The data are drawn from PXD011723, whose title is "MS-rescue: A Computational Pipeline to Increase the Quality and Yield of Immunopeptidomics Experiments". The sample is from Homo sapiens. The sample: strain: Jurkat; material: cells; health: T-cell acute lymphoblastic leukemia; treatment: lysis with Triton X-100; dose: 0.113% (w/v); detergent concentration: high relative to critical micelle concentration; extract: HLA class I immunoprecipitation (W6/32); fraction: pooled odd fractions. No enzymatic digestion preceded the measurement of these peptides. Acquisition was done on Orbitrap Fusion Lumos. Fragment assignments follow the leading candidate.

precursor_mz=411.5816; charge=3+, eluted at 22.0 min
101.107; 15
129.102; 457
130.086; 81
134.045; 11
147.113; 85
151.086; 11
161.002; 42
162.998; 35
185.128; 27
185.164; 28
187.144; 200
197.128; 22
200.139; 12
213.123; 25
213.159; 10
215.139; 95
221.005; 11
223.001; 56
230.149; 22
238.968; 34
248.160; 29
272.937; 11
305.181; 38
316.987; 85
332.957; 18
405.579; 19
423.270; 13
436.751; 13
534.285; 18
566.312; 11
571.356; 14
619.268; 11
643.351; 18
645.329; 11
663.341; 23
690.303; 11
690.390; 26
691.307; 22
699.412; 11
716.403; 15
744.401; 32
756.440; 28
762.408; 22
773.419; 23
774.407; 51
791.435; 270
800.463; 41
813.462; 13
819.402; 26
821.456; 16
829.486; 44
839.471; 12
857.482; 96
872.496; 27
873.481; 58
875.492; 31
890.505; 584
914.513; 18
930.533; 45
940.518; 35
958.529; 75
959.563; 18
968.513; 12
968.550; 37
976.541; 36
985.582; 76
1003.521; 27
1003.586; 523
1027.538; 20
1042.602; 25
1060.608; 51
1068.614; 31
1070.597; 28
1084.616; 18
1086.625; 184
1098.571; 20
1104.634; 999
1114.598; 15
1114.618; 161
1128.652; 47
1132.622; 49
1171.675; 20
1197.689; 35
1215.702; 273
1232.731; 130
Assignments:
- y1, 147.113
- y2, 248.160
- y3, 305.181
- y5, 534.285
- y6, 690.390
- y7, 791.435
- y8, 890.505
- y9, 1003.586
- y10, 1104.634
- b2, 230.149
- b9, 985.582
- b10, 1086.625
- y1-H2O, 129.102
- y1-NH3, 130.086
- y7-H2O, 773.419
- y7-NH3, 774.407
- y8-H2O, 872.496
- y8-NH3, 873.481
- y8-H2O 2+, 436.751
- b2-NH3, 213.123
- b9-NH3, 968.550
- b10-H2O, 1068.614
- a1, 101.107
- p-H2O 3+, 405.579
- p, 1232.731
- int(LV-CO), 185.164
- int(TL-CO), 187.144
- int(TL-H2O), 197.128
- int(LV), 213.159
- int(TL), 215.139
Plausible peptides:
- KTLVTRTQGTK: near certain, 99%
Modified residues: none
Elemental formula: C52H97N17O17
Theoretical neutral mass: 1231.7248 Da
Precursor mass error: -1.5 ppm
Cleavages seen: 9 of 10
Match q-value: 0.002
Protein's organism: Homo sapiens